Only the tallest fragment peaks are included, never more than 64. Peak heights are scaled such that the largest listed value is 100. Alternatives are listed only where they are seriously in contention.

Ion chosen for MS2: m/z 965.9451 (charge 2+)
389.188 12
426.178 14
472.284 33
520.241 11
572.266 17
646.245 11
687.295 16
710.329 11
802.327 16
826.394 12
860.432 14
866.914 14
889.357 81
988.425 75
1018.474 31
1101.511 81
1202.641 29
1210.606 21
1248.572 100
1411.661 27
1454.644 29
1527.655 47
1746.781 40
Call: ALGYDYFLVSDDDYFK - 99%
Modifications: none
Chemical formula: C92H123N17O29
Precursor mass error: +4.3 ppm
Explained intensity: 63%
Backbone bonds with an ion: 9 of 15
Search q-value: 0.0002
Stretches of unproven order: A1-L2, G3-D5, D13-K16
Fragment matches:
520.241 → b5
572.266 → y4
687.295 → y5
802.327 → y6
889.357 → y7
988.425 → y8
1101.511 → y9
1248.572 → y10
1411.661 → y11
1746.781 → y14

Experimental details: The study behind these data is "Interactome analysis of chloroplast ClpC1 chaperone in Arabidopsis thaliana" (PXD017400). The origin of the sample is Arabidopsis thaliana. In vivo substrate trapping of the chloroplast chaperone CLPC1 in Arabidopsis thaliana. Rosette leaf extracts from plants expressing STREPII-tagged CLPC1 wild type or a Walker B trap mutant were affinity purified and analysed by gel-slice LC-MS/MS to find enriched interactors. Recorded for this sample: material: rosette leaf, StrepTactin affinity eluate. Digestion: trypsin. Run on Q Exactive.